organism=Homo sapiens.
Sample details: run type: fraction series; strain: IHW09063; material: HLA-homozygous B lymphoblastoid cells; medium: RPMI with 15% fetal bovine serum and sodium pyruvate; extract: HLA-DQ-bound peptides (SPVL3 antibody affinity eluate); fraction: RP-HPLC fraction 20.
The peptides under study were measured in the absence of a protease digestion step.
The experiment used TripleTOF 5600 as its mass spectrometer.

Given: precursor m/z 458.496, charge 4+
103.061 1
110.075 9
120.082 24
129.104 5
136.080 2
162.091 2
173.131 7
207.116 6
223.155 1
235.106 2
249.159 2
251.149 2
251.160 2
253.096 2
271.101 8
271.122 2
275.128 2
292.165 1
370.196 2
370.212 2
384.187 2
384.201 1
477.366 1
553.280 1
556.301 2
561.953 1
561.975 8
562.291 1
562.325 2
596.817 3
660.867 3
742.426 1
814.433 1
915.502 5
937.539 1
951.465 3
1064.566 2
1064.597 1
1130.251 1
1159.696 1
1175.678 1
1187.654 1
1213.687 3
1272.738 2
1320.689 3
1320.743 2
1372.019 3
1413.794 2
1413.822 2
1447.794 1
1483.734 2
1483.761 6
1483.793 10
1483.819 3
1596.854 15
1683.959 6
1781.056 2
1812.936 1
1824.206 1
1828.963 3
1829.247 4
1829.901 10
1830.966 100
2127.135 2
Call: FSLYKQLHRHHLHD
Confidence in the match: almost certain
Other candidates: none
Intensity explained: 60%
Order taken from the database: R9-H11, H13-D14
Assignments: 120.082: imm. F, 207.116: a2+, 235.106: b2+, 253.096: y2-H2O+, 271.101: y2+, 384.187: y3+, 384.201: b6++, 561.975: y13+++, 596.817: y9++, 660.867: y10++, 814.433: y6+, 951.465: y7+, 1064.566: y8+, 1320.689: y10+, 1447.794: b11+, 1483.761: y11+, 1596.854: y12+, 1830.966: parent+